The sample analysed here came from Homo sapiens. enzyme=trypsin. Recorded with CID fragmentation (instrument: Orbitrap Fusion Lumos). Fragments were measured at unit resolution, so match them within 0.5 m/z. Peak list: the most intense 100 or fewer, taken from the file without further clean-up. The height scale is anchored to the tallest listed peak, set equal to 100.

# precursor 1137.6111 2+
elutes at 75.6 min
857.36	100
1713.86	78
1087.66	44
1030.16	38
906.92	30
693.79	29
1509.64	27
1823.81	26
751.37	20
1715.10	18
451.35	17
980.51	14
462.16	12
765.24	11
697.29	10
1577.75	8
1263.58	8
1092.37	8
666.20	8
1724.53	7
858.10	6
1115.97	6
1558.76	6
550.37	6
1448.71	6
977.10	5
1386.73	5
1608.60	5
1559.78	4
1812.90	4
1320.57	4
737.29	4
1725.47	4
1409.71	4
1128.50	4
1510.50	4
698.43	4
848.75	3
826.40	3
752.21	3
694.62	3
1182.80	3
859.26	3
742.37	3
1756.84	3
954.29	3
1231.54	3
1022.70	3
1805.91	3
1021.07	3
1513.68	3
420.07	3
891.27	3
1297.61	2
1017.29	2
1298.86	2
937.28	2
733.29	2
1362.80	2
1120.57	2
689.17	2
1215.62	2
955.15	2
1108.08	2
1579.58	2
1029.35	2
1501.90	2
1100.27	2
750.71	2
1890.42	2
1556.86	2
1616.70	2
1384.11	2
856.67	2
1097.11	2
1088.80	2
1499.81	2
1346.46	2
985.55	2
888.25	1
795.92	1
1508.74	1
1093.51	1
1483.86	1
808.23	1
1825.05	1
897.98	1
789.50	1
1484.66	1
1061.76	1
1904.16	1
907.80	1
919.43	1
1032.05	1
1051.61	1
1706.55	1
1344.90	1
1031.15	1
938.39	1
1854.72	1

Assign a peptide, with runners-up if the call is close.
(tmtpro)-DVFVPDDK(succ)QEFVK(tmtpro) [90%]

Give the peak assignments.
420.07: b1
451.35: y1
550.37: y2
666.20: b3
697.29: y3
698.43: y3 iso1
737.29: a4
765.24: b4
826.40: y4
954.29: y5
955.15: y5 iso1
1092.37: b7
1093.51: b7 iso1
1128.50: p-H2O²⁺
1297.61: y7
1320.57: b8
1448.71: b9
1509.64: y9
1510.50: y9 iso1
1577.75: b10
1608.60: y10
1724.53: b11
1725.47: b11 iso1
1805.91: b12-H2O
1823.81: b12

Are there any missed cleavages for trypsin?
Missed sites: 0.